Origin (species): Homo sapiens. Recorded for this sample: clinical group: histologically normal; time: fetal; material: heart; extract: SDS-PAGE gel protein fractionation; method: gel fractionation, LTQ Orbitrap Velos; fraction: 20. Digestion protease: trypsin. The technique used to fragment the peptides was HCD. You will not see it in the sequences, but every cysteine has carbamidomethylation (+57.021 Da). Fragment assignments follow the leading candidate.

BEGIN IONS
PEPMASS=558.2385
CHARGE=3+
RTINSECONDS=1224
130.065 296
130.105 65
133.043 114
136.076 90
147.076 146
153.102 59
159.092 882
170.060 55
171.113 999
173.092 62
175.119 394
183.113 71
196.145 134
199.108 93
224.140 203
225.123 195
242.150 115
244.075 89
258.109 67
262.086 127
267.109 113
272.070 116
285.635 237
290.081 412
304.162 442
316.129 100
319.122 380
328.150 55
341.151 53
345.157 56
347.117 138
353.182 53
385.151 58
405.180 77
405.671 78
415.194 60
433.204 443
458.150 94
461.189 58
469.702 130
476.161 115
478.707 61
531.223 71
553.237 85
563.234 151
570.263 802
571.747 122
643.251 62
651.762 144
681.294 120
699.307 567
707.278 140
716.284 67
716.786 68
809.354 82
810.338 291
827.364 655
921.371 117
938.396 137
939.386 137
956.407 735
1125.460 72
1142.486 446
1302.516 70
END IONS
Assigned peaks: y(1) 175.12, y(2) 304.16, y(3) 433.20, y(4) 570.26, y(4)++ 285.64, y(5) 699.31, y(6) 827.36, y(7) 956.41, y(7)++ 478.71, y(8) 1142.49, y(8)++ 571.75, y(9) 1302.52, y(9)++ 651.76, y(10)++ 716.28, b(2) 242.15, b(4) 531.22, y(3)-H2O 415.19, y(4)-NH3 553.24, y(5)-H2O 681.29, y(5)-H2O++ 341.15, y(6)-H2O 809.35, y(6)-NH3 810.34, y(6)-H2O++ 405.18, y(6)-NH3++ 405.67, y(7)-H2O 938.40, y(7)-NH3 939.39, y(7)-H2O++ 469.70, y(8)-NH3 1125.46, y(8)-NH3++ 563.23, y(9)-NH3++ 643.25, y(10)-H2O++ 707.28, b(2)-H2O 224.14, b(2)-NH3 225.12, b(3)-H2O 353.18, int(EQ) 258.11, int(EC-CO) 262.09, int(EH) 267.11, int(EC-H2O) 272.07, int(EC) 290.08, int(WE) 316.13, int(CW-CO) 319.12, int(CW) 347.12, int(ECW-H2O) 458.15, int(ECW) 476.16, Imm-C(cam) 133.04, Imm-W 159.09, y(10)++ isotope 716.79
Possible sequences: {"[Acetyl]-AKECWEQEHEER": "high, 99%"}
Molecular formula: C69H101N21O26S; Theoretical neutral mass: 1671.6947 Da; Precursor mass error: -0.6 ppm